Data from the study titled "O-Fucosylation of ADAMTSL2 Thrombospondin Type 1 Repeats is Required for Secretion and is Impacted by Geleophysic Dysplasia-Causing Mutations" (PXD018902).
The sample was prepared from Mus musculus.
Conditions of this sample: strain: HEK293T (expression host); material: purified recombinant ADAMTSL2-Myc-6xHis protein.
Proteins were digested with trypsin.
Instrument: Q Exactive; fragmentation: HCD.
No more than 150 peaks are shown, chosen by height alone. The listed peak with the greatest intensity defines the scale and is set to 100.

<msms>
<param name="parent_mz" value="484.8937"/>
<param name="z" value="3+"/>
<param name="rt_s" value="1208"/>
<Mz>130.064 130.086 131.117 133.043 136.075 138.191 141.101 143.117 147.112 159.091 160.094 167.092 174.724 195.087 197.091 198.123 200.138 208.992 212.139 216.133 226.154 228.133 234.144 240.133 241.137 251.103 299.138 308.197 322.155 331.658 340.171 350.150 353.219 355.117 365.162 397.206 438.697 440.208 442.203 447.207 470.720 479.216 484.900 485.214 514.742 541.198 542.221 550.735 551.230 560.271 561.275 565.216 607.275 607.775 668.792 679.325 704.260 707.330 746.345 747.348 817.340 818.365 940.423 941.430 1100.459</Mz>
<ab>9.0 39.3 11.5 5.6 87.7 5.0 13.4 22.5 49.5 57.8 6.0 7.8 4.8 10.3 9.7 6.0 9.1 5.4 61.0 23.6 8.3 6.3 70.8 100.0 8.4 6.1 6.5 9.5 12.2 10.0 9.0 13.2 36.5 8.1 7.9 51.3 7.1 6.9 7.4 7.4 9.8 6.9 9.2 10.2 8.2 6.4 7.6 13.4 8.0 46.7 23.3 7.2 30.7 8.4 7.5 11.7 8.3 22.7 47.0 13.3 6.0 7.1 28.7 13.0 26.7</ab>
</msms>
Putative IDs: {"(+26)-VNLC(cam)GHWYYSK": "good, 90%"}
Calculated mass: 1451.6656 Da
Mass error: -4.4 ppm
Bonds covered: 9 of 10
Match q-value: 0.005
Measured neutral mass: 1451.659 Da
Assignments: y1 (147.112); y2 (234.144); y3 (397.206); y4 (560.271); y5 (746.345); y6++ (442.203); y7 (940.423); y7++ (470.720); y8 (1100.459); y8++ (550.735); y9++ (607.275); b2 (240.133); b3 (353.219); b6 (707.330); b7++ (447.207); y1-NH3 (130.086); y2-H2O (216.133); y5-NH3++ (365.162); y8-NH3++ (542.221); b7-NH3++ (438.697); a2 (212.139); precursor-NH3+++ (479.216); internal GH-CO (167.092); internal GH (195.087); internal NL-CO (200.138); internal NL (228.133); internal YS (251.103); internal WY-CO (322.155); internal WY (350.150); internal C(cam)GH (355.117); internal C(cam)GHW (541.198); imm. C(cam) (133.043); imm. Y (136.075); imm. W (159.091); imm. W iso1 (160.094); b2 iso1 (241.137); y4 iso1 (561.275); y9++ iso1 (607.775); y5 iso1 (747.348); y7 iso1 (941.430)